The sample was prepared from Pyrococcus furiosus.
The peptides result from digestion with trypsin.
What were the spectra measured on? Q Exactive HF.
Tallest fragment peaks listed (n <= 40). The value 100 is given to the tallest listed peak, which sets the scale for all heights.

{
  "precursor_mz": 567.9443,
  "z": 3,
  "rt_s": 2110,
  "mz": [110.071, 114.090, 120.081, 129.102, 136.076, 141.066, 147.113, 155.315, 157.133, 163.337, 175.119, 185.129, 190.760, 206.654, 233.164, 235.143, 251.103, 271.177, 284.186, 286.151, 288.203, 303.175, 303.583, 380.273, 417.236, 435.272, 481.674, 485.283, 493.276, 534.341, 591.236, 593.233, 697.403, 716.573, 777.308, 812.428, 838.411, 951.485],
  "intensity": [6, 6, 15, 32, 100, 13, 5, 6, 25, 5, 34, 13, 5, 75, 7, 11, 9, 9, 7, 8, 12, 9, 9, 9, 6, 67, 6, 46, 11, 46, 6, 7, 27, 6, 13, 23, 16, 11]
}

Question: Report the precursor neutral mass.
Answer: 1700.811 Da, which is the difference m/z − 1.00728 multiplied by 3.

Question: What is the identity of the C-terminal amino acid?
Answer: R, arginine.

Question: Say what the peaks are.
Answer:
120.081 → Imm-F
136.076 → Imm-Y
175.119 → y1
271.177 → y2-NH3
288.203 → y2
435.272 → y3
534.341 → y4
697.403 → y5
777.308 → b7
812.428 → y6

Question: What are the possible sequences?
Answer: ADM[+15.9949]EKGEIDYVFIR
ID confidence: 99%
Lower-ranked matches: none in contention

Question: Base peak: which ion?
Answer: Ion Imm-Y is the peak at m/z 136.076: the immonium ion of tyrosine.

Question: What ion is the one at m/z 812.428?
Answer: m/z 812.428, ion y6, the last 6 residues (DYVFIR), charge 1+.